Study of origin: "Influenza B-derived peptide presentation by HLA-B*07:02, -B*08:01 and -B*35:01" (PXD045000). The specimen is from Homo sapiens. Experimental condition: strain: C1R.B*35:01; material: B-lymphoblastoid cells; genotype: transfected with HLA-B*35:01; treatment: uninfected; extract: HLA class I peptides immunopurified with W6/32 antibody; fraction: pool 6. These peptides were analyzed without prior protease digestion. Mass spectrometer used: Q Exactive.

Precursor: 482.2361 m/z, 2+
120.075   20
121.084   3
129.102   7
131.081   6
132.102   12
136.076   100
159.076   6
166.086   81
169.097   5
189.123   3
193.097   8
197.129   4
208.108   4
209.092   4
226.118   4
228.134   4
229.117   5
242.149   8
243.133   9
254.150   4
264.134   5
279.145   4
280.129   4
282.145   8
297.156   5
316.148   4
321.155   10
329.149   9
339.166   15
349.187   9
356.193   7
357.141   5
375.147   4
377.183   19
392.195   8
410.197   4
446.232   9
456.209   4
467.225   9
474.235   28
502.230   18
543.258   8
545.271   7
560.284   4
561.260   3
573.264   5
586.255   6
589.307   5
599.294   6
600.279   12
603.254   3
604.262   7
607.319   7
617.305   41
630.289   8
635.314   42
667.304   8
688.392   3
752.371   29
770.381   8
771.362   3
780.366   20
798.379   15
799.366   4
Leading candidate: QPAPPSGYF
Estimated probability: 0.99
PTMs: none
Precursor error: +8.2 ppm
Matched intensity: 62%
Precursor neutral mass: 962.458 Da
Order taken from the database: Q1-P2, P4-G7
Fragment matches: immonium Y (136.076) | y1 (166.086) | internal-PA (169.097) | b2-H2O (208.108) | b2-NH3 (209.092) | b2 (226.118) | internal-PPS-H2O (264.134) | b3-H2O (279.145) | b3-NH3 (280.129) | internal-PPS (282.145) | b3 (297.156) | y2 (329.149) | internal-PPSG (339.166) | b4-NH3 (377.183) | b5-NH3 (474.235) | internal-PPSGY (502.230) | b6-H2O (560.284) | a7 (607.319) | b7-H2O (617.305) | b7 (635.314) | y6 (667.304) | a8 (770.381) | b8-H2O (780.366) | b8 (798.379)